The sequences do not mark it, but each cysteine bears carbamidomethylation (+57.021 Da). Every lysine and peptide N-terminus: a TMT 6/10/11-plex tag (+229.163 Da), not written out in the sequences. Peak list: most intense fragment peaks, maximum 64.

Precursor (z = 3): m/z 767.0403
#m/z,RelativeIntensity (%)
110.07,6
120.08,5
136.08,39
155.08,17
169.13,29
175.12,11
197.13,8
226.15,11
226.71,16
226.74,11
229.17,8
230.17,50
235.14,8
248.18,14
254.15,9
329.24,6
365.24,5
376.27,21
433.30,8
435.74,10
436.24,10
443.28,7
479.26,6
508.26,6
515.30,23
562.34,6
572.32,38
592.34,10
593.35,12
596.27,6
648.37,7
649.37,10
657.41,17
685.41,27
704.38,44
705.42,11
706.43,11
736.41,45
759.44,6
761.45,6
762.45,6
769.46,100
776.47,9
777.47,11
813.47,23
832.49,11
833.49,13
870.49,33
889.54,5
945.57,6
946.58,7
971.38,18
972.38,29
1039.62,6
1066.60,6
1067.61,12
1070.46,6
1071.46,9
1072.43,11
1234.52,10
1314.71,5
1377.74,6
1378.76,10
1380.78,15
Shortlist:
1. GLDGIQGPVYVGTGCCFNR - 0.99
PTMs: only the fixed ones
Molecular formula: C96[13C]4H156N27[15N]O30S2
Precursor error: -4.2 ppm
Cleavages seen: 11 of 18
Stretches of unproven order: G1-D3, P8-V9, G12-C15, F17-N18
Annotated peaks:
m/z 120.08: F immonium
m/z 136.08: Y immonium
m/z 175.12: y1
m/z 230.17: cleaved tag
m/z 254.15: internal GPV
m/z 436.24: y3
m/z 515.30: b3
m/z 572.32: b4
m/z 596.27: y4
m/z 657.41: a5
m/z 685.41: b5
m/z 813.47: b6
m/z 870.49: b7
m/z 971.38: y8
m/z 1066.60: b9
m/z 1070.46: y9

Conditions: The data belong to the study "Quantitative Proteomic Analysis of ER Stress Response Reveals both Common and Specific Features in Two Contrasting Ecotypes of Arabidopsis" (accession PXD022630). The sample comes from Arabidopsis thaliana. Recorded for this sample: material: whole seedlings. Digested with trypsin. The measurements used Q Exactive as the mass spectrometer and HCD for fragmentation.